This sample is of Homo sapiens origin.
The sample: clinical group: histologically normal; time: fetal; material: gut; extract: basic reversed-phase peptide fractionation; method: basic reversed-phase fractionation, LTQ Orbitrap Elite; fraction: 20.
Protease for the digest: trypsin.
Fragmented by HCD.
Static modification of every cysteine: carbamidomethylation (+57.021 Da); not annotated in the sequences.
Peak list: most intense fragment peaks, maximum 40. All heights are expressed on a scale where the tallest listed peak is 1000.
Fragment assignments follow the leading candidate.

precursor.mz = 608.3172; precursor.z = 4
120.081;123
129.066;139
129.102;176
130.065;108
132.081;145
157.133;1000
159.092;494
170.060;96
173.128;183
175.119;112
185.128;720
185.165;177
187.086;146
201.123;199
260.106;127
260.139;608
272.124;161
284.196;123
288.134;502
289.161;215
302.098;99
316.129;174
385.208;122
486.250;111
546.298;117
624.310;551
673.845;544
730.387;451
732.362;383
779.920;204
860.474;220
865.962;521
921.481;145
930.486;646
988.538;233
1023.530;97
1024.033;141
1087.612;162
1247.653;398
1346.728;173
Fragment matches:
| m/z | ion |
|---|---|
| 175.119 | y1 |
| 289.161 | y2 |
| 546.298 | y4 |
| 732.362 | y6 |
| 624.310 | y10²⁺ |
| 673.845 | y11²⁺ |
| 730.387 | y12²⁺ |
| 779.920 | y13²⁺ |
| 185.128 | b2 |
| 284.196 | b3 |
| 486.250 | y8-NH3²⁺ |
| 157.133 | a2 |
| 173.128 | internal-VT-CO |
| 201.123 | internal-VT |
| 260.106 | internal-VC |
| 260.139 | internal-TW-CO |
| 272.124 | internal-GDV |
| 288.134 | internal-TW |
| 302.098 | internal-EGD |
| 316.129 | internal-WE |
| 385.208 | internal-GDVL |
| 159.092 | imm(W) |
Potential peptides:
* ALVTWEGDVLVCVQKGEKENR [confident]
Calculated mass: 2429.2373 Da
Error: +1.0 ppm
Backbone bonds with an ion: 10 of 20
Taxon: Homo sapiens
Order not fixed by the main ion series: A1-L2, T4-D8, C12-K15, G16-E17, K18-E19